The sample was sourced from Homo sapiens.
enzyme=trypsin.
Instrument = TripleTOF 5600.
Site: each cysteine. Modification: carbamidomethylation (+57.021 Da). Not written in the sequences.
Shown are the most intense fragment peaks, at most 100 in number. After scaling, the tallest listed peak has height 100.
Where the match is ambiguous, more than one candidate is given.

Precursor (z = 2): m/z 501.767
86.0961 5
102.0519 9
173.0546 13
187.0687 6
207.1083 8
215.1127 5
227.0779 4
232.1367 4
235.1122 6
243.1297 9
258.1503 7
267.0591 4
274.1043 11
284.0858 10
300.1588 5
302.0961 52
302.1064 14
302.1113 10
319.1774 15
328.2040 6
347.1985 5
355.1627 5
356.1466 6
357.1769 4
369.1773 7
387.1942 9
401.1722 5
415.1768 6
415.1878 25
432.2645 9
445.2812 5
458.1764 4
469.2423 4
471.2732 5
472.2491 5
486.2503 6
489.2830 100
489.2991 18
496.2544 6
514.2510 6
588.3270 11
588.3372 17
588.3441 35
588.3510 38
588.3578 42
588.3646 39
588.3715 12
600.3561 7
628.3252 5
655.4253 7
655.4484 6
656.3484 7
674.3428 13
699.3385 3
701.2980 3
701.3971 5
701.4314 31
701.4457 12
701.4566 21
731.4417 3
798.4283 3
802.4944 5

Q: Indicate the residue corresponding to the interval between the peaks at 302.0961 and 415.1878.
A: The peaks are 113.0917 apart, matching leucine or isoleucine (L/I) with residue mass 113.0841.

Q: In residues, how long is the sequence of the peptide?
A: 10 residues.

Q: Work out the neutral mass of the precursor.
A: The expression (m/z − 1.00728) × 2 evaluates to 1001.519 Da.

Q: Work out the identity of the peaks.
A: 232.1367 -> y2 +GR, 319.1774 -> y3 +S, 432.2645 -> y4 +L, 489.2830 -> y5 +G, 588.3441 -> y6 +V, 701.4314 -> y7 +I, 173.0546 -> b2 +DG, 302.0961 -> b3 +E, 415.1878 -> b4 +I, 514.2510 -> b5 +V, 215.1127 -> y2-NH3, 471.2732 -> y5-H2O, 472.2491 -> y5-NH3, 284.0858 -> b3-H2O, 274.1043 -> a3, 86.0961 -> imm L/I

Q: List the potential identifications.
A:
- DGEIVGLSGR (confidence 99%)

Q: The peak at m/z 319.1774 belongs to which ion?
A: The ion y3 accounts for m/z 319.1774: the last 3 residues (SGR), charge 1+.

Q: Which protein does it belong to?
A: Tripeptidyl-peptidase 2 (TPP2, P29144), residues 86 to 95.